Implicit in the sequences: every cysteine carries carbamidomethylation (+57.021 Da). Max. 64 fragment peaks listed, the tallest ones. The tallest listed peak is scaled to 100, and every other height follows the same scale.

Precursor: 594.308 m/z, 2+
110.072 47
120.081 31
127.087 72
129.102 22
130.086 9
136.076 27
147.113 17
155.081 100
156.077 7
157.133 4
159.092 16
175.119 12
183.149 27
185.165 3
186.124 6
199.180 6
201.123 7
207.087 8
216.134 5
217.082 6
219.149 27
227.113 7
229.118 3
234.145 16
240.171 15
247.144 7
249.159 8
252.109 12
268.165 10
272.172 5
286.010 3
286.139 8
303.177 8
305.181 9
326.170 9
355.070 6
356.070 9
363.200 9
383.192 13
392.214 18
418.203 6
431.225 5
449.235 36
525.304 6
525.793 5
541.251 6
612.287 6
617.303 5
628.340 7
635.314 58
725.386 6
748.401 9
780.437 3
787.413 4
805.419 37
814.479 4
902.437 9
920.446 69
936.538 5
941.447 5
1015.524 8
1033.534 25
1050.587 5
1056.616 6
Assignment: GPIDGIWGSASK
Confidence: 0.99
Close rivals: none
PTMs: none; Elemental formula: C53H82N14O17; Calculated mass: 1186.5982 Da; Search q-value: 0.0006
Peak identities:
110.072 47 ?
120.081 31 ?
127.087 72 a2
129.102 22 y1-H2O
130.086 9 y1-NH3
136.076 27 ?
147.113 17 y1
155.081 100 b2
156.077 7 ?
157.133 4 ?
159.092 16 W immonium
175.119 12 ?
183.149 27 ?
185.165 3 ?
186.124 6 ?
199.180 6 ?
201.123 7 int. ID-CO
207.087 8 ?
216.134 5 y2-H2O
217.082 6 ?
219.149 27 ?
227.113 7 ?
229.118 3 int. ID
234.145 16 y2
240.171 15 a3
247.144 7 ?
249.159 8 ?
252.109 12 ?
268.165 10 b3
272.172 5 ?
286.010 3 ?
286.139 8 int. IDG
303.177 8 ?
305.181 9 y3
326.170 9 int. PID
355.070 6 ?
356.070 9 ?
363.200 9 ?
383.192 13 b4
392.214 18 y4
418.203 6 ?
431.225 5 y5-H2O
449.235 36 y5
525.304 6 ?
525.793 5 ?
541.251 6 ?
612.287 6 ?
617.303 5 y6-H2O
628.340 7 ?
635.314 58 y6
725.386 6 ?
748.401 9 y7
780.437 3 ?
787.413 4 y8-H2O
805.419 37 y8
814.479 4 ?
902.437 9 y9-H2O
920.446 69 y9
936.538 5 ?
941.447 5 ?
1015.524 8 y10-H2O
1033.534 25 y10
1050.587 5 ?
1056.616 6 ?

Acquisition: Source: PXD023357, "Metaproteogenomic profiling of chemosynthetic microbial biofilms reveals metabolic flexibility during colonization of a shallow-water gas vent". The sample: organism: microbial mat metagenome (Epsilon- and Gammaproteobacteria); material: filamentous microbial biofilm; setting: shallow-water marine gas vent, about 3 m depth; extract: total protein, Laemmli buffer and urea, in-gel trypsin digest; method: label-free nanoLC-MS/MS, C18, Q Exactive HF, data-dependent acquisition. Digestion was done with trypsin.